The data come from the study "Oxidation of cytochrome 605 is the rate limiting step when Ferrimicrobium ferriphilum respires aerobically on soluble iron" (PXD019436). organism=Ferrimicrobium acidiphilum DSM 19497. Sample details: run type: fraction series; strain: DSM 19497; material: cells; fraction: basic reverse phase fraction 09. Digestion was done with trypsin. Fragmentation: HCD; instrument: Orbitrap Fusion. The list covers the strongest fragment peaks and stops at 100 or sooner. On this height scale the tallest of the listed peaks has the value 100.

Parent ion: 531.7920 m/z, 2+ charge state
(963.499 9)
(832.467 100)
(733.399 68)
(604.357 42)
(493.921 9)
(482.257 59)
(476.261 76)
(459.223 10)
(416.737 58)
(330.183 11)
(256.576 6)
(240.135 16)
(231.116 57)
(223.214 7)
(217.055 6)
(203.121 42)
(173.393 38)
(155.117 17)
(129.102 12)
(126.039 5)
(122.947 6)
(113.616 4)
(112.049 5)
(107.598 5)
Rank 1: VMVEKPFGR (confidence 99%)
PTMs: none
Monoisotopic mass: 1061.5692 Da
Error: +0.2 ppm
Matched intensity: 80%
Bonds covered: 5 of 8
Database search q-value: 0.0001
From protein: Glucose-6-phosphate 1-dehydrogenase (zwf1, A0A0D8FXE6)
Neutral mass: 1061.569 Da
Fragment matches: {"832.467": "y_7", "476.261": "y_4", "733.399": "y_6", "482.257": "y_8²⁺", "416.737": "y_7²⁺", "231.116": "b_2", "203.121": "a_2", "604.357": "y_5", "330.183": "b_3", "459.223": "b_4", "963.499": "y_8"}